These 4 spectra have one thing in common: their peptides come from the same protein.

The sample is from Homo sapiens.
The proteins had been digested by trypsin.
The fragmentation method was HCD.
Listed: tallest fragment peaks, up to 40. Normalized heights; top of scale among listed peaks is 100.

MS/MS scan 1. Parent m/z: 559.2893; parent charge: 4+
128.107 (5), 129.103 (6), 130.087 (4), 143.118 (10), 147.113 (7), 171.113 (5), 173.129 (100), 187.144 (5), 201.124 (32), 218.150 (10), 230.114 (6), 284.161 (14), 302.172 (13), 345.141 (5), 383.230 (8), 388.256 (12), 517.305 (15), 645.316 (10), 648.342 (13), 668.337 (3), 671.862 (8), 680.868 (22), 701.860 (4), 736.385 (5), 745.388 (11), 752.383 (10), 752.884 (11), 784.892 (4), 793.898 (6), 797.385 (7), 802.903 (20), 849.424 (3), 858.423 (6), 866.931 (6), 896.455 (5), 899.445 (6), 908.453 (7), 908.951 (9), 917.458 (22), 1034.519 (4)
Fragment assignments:
- 147.113: y1
- 218.150: y2
- 388.256: y4
- 517.305: y5
- 648.342: y6
- 1034.519: y10
- 680.868: y13²⁺
- 745.388: y14²⁺
- 802.903: y15²⁺
- 866.931: y16²⁺
- 917.458: y17²⁺
- 201.124: b2
- 302.172: b3
- 793.898: b15²⁺
- 129.103: y1-H2O
- 130.087: y1-NH3
- 671.862: y13-H2O²⁺
- 736.385: y14-H2O²⁺
- 858.423: y16-NH3²⁺
- 908.453: y17-H2O²⁺
- 908.951: y17-NH3²⁺
- 284.161: b3-H2O
- 383.230: b4-H2O
- 173.129: a2
- 143.118: internal GI-CO
- 171.113: internal GI
- 230.114: internal TQ
- 345.141: internal TQD
Matches:
1) SITVTQDEGIRPSTTMEGLAK [very strong]

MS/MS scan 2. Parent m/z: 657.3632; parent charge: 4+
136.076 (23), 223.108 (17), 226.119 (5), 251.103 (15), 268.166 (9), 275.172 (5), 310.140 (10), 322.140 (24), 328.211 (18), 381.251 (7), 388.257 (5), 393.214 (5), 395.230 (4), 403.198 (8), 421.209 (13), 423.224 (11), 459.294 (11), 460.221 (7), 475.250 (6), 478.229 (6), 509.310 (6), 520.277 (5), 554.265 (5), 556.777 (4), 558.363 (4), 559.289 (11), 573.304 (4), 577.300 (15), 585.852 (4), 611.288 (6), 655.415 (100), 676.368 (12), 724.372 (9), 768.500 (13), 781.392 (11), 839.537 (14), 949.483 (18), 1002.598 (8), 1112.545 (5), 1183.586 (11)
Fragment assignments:
- 275.172: y2
- 388.257: y3
- 459.294: y4
- 558.363: y5
- 655.415: y6
- 328.211: y6²⁺
- 768.500: y7
- 839.537: y8
- 1002.598: y9
- 585.852: y11²⁺
- 251.103: b2
- 322.140: b3
- 421.209: b4
- 520.277: b5
- 577.300: b6
- 676.368: b7
- 403.198: b4-H2O
- 559.289: b6-H2O
- 223.108: a2
- 393.214: a4
- 226.119: internal GPA
- 268.166: internal IGP
- 310.140: internal PPD
- 381.251: internal AIPV
- 423.224: internal PPDI
- 509.310: internal PVALQ
- 554.265: internal PPDIM
- 611.288: internal PPDIMG
- 136.076: imm(Y)
Matches:
1) SYAVVGVPPDIMGIGPAYAIPVALQK [very strong]

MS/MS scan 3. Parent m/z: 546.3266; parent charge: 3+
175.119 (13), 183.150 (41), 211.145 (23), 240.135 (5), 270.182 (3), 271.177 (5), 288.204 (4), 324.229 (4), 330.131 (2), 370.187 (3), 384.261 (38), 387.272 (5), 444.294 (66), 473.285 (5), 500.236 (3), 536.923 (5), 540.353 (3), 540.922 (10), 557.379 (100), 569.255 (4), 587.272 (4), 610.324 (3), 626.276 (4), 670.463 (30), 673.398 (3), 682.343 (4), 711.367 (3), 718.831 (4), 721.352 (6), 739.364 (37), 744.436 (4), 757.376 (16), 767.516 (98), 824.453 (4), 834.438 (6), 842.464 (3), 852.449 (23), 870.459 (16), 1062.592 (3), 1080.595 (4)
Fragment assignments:
- 175.119: y1
- 288.204: y2
- 387.272: y3
- 444.294: y4
- 557.379: y5
- 670.463: y6
- 767.516: y7
- 384.261: y7²⁺
- 587.272: b5
- 757.376: b7
- 870.459: b8
- 1080.595: b10
- 271.177: y2-NH3
- 540.353: y5-NH3
- 240.135: b2-H2O
- 569.255: b5-H2O
- 682.343: b6-H2O
- 739.364: b7-H2O
- 370.187: b7-H2O²⁺
- 852.449: b8-H2O
- 1062.592: b10-H2O
- 842.464: a8
- 183.150: internal LP-CO
- 211.145: internal LP
- 270.182: internal LGV
- 324.229: internal LPI
- 330.131: internal AEE
Matches:
1) (+42.01)-SKAEELGLPILGVLR [very strong]

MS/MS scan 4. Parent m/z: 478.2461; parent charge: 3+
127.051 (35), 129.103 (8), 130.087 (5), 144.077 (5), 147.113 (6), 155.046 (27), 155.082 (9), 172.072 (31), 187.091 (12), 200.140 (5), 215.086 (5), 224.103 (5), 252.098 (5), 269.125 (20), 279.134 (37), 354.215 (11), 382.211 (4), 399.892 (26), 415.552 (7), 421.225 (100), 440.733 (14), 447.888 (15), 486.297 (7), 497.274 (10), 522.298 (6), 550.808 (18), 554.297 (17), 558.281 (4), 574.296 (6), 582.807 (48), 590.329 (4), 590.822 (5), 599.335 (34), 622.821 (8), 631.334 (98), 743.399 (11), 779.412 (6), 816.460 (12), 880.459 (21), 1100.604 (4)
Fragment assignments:
- 147.113: y1
- 779.412: y6
- 880.459: y7
- 440.733: y7²⁺
- 497.274: y8²⁺
- 554.297: y9²⁺
- 582.807: y10²⁺
- 631.334: y11²⁺
- 421.225: y11³⁺
- 172.072: b2
- 269.125: b3
- 129.103: y1-H2O
- 130.087: y1-NH3
- 816.460: y7-CH4SO
- 522.298: y9-CH4SO²⁺
- 1100.604: y10-CH4SO
- 550.808: y10-CH4SO²⁺
- 574.296: y10-NH3²⁺
- 599.335: y11-CH4SO²⁺
- 622.821: y11-NH3²⁺
- 155.046: b2-NH3
- 252.098: b3-NH3
- 144.077: a2
- 155.082: internal PG
- 382.211: internal PGNI
Matches:
1) GNPGNITSRLM(+15.99)EK [very strong]

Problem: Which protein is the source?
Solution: 3-ketoacyl-CoA thiolase, peroxisomal (ACAA1, P09110).

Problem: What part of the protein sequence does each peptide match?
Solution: GNPGNITSRLMEK (159-171), SITVTQDEGIRPSTTMEGLAK (239-259), SKAEELGLPILGVLR (291-305), SYAVVGVPPDIMGIGPAYAIPVALQK (306-331).

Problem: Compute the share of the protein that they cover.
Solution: They cover 18% of the protein, 75 of its 424 residues.